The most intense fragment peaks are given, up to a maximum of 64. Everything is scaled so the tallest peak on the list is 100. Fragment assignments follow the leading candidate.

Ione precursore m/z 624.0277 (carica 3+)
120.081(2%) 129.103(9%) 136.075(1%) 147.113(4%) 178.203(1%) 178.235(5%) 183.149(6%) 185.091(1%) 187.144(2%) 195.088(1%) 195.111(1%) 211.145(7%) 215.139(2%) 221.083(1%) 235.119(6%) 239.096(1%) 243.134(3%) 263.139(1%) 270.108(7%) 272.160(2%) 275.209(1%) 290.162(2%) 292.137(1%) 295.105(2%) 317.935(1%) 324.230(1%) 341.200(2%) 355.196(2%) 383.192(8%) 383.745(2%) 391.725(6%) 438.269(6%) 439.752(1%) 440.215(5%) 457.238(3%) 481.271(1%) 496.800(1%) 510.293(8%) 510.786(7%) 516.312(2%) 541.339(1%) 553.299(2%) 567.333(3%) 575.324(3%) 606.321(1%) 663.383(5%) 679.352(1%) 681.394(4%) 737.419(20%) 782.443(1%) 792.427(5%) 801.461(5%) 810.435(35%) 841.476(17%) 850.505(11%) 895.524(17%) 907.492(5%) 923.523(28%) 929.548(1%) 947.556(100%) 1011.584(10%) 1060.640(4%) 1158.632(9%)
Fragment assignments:
ion	m/z
b8	895.52
y1-H2O	129.10
b7²⁺	391.73
y1	147.11
b3	355.20
imm(F)	120.08
y7²⁺	439.75
b7	782.44
b9²⁺	496.80
Possible identities:
1. KPEIISNLPKVIFDEK 90%
Mods: none | Formula: C87H144N20O25 | Monoisotopic mass: 1869.0612 Da | Share of listed intensity explained: 10% | Backbone bonds with an ion: 5 of 15 | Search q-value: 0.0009 | Protein: Anillin isoform X1 (LOC118277085, A0A9R0EQY1) | Residues: 676-691 | Taxon: Spodoptera frugiperda | Stretches of unproven order: K1-E3, I4-N7, K10-E15

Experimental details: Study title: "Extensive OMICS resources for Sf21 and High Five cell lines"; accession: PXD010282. Species in the dataset: Spodoptera frugiperda and Trichoplusia ni. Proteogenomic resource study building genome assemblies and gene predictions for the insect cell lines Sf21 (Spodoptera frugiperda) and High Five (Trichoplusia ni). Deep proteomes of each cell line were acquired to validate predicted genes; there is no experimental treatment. Sample details: strain: High Five; material: cells; extract: tryptic peptides, high pH reversed-phase prefractionated; method: MaxQuant Andromeda peak list, HCD FTMS. Proteins were digested with trypsin. Fragment m/z values are singly charged equivalents where a charge could be assigned, and as recorded otherwise.